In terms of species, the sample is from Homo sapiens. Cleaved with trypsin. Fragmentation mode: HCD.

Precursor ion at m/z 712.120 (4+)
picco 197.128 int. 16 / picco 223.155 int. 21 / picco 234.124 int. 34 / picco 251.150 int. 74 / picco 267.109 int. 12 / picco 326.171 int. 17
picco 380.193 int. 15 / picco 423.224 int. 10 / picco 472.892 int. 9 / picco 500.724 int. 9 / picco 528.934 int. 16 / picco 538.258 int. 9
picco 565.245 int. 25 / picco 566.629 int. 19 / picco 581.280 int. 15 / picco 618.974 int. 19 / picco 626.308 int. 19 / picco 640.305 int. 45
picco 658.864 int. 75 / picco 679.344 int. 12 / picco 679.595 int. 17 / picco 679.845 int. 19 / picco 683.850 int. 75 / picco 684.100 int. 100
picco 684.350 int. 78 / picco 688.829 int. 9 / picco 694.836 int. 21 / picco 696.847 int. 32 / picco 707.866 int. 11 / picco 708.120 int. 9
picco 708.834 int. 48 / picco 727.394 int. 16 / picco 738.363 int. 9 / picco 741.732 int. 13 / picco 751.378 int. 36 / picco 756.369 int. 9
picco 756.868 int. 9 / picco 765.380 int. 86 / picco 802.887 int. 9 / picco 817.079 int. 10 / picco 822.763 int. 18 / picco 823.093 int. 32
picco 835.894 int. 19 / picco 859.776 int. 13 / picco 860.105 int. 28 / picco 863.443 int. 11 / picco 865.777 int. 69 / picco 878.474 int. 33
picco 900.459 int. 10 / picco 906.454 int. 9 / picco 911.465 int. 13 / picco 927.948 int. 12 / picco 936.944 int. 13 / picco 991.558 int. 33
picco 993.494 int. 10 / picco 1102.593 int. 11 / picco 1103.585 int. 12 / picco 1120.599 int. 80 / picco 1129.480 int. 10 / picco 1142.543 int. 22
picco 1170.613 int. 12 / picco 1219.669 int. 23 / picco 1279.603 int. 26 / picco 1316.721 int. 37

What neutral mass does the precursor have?
By the relation M = (m/z − 1.00728) × 4, M is 2844.451 Da.

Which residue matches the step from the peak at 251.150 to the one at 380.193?
The residue matching the gap of 129.043 is glutamate (E), residue mass 129.043.

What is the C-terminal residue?
K (lysine).

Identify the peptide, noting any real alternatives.
IHENEKRLEAGDHPVELLARDFEK
Reliability: 0.99

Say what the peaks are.
y23 4+ isotope 684.100, y9 1120.599, y23 4+ 2nd isotope 684.350, y11 2+ 658.864, y23 4+ 683.850, b2 251.150, y22 3+ 865.777, y11 1316.721, b6 751.378, y8 991.558, y7 878.474, y21 3+ isotope 823.093, b12 2+ 696.847, y10 1219.669, a2 223.155, b16 3+ 618.974, y21 3+ 822.763, internal PVE 326.171, y12 2+ 727.394, internal PV 197.128, b3 380.193, y23 3+ 911.465, y19 3+ 741.732, internal HE 267.109, b15 2+ 863.443, p-NH3 4+ 707.866, y9-H2O 1102.593, y3 423.224, b23 3+ 900.459, p-NH3 4+ isotope 708.120, b13-NH3 2+ 756.868, b13-H2O 2+ 756.369